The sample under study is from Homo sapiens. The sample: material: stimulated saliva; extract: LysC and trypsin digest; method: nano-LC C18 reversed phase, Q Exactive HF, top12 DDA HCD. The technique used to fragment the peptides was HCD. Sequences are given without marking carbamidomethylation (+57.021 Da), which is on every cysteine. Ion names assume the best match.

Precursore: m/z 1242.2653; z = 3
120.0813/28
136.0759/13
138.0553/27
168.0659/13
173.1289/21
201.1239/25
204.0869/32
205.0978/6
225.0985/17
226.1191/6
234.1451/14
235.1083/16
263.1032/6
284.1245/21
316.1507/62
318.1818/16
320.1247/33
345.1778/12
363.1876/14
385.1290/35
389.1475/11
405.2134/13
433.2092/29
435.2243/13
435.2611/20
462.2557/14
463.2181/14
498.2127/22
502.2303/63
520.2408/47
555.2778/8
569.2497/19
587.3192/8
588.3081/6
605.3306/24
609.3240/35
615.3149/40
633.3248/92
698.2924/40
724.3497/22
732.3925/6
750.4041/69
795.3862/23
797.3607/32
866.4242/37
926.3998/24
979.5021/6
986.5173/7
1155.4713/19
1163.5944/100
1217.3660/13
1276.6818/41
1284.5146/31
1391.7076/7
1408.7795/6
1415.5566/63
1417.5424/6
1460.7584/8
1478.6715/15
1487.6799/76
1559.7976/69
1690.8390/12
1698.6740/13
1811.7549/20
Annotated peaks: 234.1451 y_2; 363.1876 y_3; 462.2557 y_4; 609.3240 y_5; 724.3497 y_6; 795.3862 y_7; 866.4242 y_8; 979.5021 y_9; 1163.5944 y_11; 1276.6818 y_12; 1391.7076 y_13; 1559.7976 y_15; 1690.8390 y_16; 1487.6799 y_27++; 345.1778 y_3-H2O; 1478.6715 y_27-H2O++; 284.1245 int PAD; 316.1507 int VES; 385.1290 int SHC; 433.2092 int ADFV; 463.2181 int FVES; 498.2127 int SHCI; 555.2778 int PSLAAD; 120.0813 Imm-F
What it could be:
1. [+42.0106]-KPLLEKSHCIAEVENDEMPADLPSLAADFVESK (90%)
Modified residues: acetylation on the N-terminus
Chemical formula: C162H258N40O56S2
Calculated mass: 3723.8012 Da
Precursor mass error: -7.3 ppm
Matched intensity: 43%
Backbone bonds with an ion: 14 of 32
From protein: Albumin (ALB, P02768)
Species: Homo sapiens
Precursor neutral mass: 3723.774 Da